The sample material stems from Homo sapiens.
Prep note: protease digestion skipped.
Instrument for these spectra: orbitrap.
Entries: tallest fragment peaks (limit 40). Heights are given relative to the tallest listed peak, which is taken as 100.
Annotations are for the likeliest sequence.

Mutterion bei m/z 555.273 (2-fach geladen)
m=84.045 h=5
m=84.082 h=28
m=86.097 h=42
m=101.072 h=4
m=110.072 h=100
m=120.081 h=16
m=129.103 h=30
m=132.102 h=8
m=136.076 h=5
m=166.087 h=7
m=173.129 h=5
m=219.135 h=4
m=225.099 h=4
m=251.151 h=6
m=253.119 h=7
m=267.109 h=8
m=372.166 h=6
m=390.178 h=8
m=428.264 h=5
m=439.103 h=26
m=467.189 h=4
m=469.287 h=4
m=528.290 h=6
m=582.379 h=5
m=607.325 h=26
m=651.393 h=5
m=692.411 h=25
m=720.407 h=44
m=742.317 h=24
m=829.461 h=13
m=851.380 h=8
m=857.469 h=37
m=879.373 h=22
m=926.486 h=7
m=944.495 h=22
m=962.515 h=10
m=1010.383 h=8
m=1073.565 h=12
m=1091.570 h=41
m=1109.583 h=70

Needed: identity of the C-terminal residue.
Valine, written V.

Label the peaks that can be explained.
84.045 [imm(E-H2O)]; 86.097 [imm(L/I)]; 101.072 [imm(Q)]; 110.072 [imm(H)]; 120.081 [imm(F)]; 267.109 [b2]; 467.189 [b4]; 742.317 [b6]; 851.380 [a7]; 879.373 [b7]

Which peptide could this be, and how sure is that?
- HEAEFQHLV (confidence 0.95)

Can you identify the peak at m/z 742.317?
For m/z 742.317, the assignment is b6: the first 6 residues (HEAEFQ), charge 1+.

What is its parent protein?
NBAS subunit of NRZ tethering complex (NBAS, A2RRP1), residues 2169 to 2177.

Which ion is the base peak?
m/z 110.072 is identified as imm(H), representing the immonium ion of histidine.